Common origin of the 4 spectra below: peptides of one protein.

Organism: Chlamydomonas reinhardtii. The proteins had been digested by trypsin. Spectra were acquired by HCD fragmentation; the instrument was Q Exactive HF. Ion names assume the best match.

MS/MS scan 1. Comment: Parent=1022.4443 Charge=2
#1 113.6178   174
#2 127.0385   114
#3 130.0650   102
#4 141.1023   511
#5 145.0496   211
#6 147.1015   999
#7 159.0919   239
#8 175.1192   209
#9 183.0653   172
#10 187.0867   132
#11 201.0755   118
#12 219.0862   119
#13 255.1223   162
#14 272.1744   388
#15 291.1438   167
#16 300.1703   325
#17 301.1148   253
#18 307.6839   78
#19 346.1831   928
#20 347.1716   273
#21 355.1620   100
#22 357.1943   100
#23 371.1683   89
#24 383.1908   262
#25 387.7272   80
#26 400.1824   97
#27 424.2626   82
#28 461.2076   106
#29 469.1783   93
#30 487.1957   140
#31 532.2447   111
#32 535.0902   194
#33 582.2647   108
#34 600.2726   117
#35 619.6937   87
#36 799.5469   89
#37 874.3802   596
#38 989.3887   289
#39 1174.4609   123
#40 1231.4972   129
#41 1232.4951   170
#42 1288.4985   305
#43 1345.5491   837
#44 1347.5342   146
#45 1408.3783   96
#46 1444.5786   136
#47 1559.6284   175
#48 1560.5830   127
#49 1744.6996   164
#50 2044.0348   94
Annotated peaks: y1 +R 175.12; y4 +GGG 346.18; y5 +D 461.21; y6 +A 532.24; y12 874.38; y13 +D 989.39; y16 +GGA 1174.46; y17 +G 1231.50; y18 +G 1288.50; y19 +G 1345.55; y21 +DV 1559.63; y24 +GGA 1744.70; b2 +LW 300.17; b3 +G 357.19; b6 +GAD 600.27; b6-H2O 582.26; a2 272.17; int(GGAD) 301.11; imm(W) 159.09; y17 isotope 1232.50
Putative peptide: LWGGADVGGGGGADGGGGGGADGGGR
Confidence: very strong, 99%

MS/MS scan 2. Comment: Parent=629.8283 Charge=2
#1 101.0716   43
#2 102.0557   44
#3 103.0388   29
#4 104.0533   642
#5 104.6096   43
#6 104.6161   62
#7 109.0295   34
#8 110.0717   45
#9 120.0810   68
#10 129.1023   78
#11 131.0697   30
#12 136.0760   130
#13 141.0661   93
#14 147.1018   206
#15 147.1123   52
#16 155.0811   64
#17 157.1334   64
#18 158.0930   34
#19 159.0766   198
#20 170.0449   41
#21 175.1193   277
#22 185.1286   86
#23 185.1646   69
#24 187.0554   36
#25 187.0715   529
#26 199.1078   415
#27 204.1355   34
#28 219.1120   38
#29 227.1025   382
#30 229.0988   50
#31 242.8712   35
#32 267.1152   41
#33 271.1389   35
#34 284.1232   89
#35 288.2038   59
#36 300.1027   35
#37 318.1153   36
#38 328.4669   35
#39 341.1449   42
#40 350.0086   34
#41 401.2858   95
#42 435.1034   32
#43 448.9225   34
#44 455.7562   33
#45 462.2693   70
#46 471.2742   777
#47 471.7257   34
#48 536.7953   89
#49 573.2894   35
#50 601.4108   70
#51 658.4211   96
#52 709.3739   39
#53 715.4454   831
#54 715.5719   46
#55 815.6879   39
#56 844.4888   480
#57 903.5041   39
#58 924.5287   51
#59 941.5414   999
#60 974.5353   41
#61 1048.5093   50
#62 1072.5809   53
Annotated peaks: y1 +R 175.12; y2 +L 288.20; y3 +L 401.29; y6 +GSI 658.42; y7 +G 715.45; y8 +E 844.49; y9 +P 941.54; y9(2+) 471.27; y10 +M 1072.58; y10(2+) 536.80; b2 +GE 187.07; b3 +M 318.12; y1-NH3 158.09; y9-H2O(2+) 462.27; b3-H2O 300.10; a2 159.08; int(PE-CO) 199.11; int(PE) 227.10; int(MP) 229.10; int(PEG) 284.12; int(PEGG) 341.14; imm(E) 102.06; imm(M) 104.05
Putative peptide: GEMPEGGSILLR
Confidence: very strong, 99%

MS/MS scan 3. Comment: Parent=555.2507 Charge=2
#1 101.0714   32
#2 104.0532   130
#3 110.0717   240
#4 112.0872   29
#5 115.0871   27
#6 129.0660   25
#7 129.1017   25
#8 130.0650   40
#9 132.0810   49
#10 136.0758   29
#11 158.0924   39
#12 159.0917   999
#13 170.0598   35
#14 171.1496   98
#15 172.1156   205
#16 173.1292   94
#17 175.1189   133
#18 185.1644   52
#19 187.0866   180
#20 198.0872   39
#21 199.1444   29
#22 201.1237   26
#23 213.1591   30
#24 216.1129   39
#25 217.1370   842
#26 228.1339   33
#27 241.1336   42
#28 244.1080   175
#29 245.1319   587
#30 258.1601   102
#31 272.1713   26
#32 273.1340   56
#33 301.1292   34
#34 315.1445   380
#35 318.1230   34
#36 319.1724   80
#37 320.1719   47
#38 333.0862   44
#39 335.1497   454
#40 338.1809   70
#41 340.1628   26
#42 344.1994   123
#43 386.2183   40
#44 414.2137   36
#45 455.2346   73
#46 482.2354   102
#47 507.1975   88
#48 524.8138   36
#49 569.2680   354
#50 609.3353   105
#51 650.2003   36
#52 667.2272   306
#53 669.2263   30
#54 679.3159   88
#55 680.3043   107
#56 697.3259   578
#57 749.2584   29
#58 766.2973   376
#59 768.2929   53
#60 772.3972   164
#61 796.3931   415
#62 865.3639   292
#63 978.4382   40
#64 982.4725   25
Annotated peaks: y1 +R 175.12; y2 +C(+57.02) 335.15; y4 +GD 507.20; y5 +C(+57.02) 667.23; y6 +V 766.30; y7 +V 865.36; b2 +ML 245.13; b3 +V 344.20; y1-NH3 158.09; y2-NH3 318.12; y5-NH3 650.20; a2 217.14; int(C(+57.02)GD) 333.09; imm(M) 104.05; imm(R-NH3) 112.09
Putative peptide: MLVVC(+57.02)GDC(+57.02)R
Confidence: very strong, 99%
Probably co-isolated: AGWVQSYGSR (2+, m/z 555.77): b2 129.07; b3 315.14; y3 319.17; b4 414.21; y4 482.24; y5 569.27; y6 697.33; y7 796.39; y8 982.47

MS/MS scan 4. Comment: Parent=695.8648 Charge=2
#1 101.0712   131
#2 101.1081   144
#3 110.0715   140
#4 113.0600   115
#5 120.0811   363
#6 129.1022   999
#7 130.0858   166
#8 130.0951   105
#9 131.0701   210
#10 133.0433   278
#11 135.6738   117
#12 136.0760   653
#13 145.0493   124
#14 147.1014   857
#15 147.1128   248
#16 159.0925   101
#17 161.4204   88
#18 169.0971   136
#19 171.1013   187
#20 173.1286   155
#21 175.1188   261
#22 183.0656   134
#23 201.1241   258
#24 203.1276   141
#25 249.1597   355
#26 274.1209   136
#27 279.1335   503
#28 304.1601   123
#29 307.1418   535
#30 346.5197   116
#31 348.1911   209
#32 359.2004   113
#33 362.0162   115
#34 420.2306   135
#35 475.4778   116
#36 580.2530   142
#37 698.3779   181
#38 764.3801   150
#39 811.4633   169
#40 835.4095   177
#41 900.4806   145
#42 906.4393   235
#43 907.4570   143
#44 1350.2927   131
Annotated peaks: y1 +K 147.11; y2 +C(+57.02) 307.14; y3 +L 420.23; y4 +C(+57.02) 580.25; y6 +AL 764.38; y7 +A 835.41; y8 +A 906.44; b8 698.38; b9 +L 811.46; y1-H2O 129.10; y1-NH3 130.09; b2-NH3 169.10; a1 101.11; imm(C(cam)) 133.04
Putative peptide: KGGELAAALC(+57.02)LC(+57.02)K
Confidence: very strong, 99%

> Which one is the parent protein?
Uncharacterized protein (CHLRE_09g400300v5, A0A2K3DCV9).

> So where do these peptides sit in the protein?
GEMPEGGSILLR (251-262), KGGELAAALCLCK (342-354), MLVVCGDCR (507-515), LWGGADVGGGGGADGGGGGGADGGGR (552-577).

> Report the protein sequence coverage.
60 of 644 residues; coverage 9%.